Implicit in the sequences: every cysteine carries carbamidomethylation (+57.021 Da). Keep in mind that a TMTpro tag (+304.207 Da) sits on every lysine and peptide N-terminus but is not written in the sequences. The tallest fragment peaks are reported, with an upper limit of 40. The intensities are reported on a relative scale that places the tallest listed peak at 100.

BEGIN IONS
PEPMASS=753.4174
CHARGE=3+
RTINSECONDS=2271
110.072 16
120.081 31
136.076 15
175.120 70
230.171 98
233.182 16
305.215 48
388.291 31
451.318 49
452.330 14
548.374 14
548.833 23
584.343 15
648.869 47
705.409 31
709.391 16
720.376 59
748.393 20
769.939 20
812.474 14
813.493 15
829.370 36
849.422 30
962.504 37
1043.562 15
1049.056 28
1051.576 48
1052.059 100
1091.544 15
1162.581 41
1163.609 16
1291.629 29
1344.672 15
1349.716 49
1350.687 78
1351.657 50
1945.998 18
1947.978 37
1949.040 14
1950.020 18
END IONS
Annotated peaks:
mz,ion
175.120,y1
720.376,y6
305.215,cleaved tag
648.869,b6^2+
1162.581,y10
962.504,y8
705.409,b7^2+
120.081,Imm-F
849.422,y7
1291.629,y11
548.833,b4^2+
769.939,b8^2+
1091.544,y9
584.343,b5^2+
ID: TKEEAELEANNVFR (high, 99%)
Modifications: only the fixed ones
Calculated monoisotopic mass: 2257.2200 Da
Mass error: +4.6 ppm
Intensity explained: 37%
Order not fixed by the main ion series: T1-E3, A9-F13

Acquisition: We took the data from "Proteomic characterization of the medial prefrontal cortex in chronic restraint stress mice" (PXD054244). Biological source: Mus musculus. The enzyme used for digestion was trypsin. Recorded on Orbitrap Fusion Lumos.